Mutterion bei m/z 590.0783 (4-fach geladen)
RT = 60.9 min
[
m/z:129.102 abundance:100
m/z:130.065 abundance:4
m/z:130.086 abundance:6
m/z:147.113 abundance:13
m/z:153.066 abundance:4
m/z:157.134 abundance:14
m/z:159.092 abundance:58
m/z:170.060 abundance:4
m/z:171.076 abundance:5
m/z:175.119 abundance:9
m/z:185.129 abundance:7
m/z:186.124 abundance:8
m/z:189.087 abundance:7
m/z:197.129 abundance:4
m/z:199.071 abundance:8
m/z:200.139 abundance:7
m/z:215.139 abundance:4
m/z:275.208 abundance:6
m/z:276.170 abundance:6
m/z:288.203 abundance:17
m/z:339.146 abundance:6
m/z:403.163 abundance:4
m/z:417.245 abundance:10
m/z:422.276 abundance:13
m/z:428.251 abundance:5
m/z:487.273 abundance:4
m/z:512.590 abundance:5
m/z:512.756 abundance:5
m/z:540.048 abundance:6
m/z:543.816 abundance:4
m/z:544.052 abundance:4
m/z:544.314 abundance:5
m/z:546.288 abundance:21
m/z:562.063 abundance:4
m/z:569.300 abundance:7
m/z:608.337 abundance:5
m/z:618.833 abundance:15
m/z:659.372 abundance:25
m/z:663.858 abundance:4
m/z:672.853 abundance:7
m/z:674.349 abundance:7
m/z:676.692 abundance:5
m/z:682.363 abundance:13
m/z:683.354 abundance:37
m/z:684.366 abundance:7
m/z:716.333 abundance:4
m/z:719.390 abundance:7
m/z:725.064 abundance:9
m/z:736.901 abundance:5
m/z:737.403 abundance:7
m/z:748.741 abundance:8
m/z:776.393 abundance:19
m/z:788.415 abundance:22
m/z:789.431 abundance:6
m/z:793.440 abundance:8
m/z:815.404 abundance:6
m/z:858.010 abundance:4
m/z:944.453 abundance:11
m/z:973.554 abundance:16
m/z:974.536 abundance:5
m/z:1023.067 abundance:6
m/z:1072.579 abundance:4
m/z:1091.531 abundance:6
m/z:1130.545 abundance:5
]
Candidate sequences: {"LAKDSEKLKEEIGKELEELR": 0.99}
Formula: C102H177N27O36; Theoretical neutral mass: 2356.2850 Da; Precursor mass error: -0.4 ppm; Explained intensity: 31%; From protein: Apolipoprotein A-IV (APOA4, P06727); Location: 91-110; Organism: Homo sapiens; Residues whose order the peaks leave open: S5-K7, G13-K14
Assigned peaks: a2 157.134, y1 175.119, b2 185.129, y2 288.203, y3 417.245, b4 428.251, y8^2 487.273, y9^2 543.816, y18^4 544.052, y9^2 13C 544.314, y4 546.288, y10^2 608.337, y5 659.372, y11^2 672.853, y17^3 682.363, y18^3 725.064, y12^2 736.901, y12^2 13C 737.403, y19^3 748.741, y6 788.415, y13^2 793.440

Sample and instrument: The sample was sourced from Homo sapiens. Sample details: clinical group: histologically normal; time: fetal; material: gut; extract: basic reversed-phase peptide fractionation; method: basic reversed-phase fractionation, LTQ Orbitrap Elite; fraction: 04. The peptides result from digestion with trypsin. How were the ions fragmented? By HCD.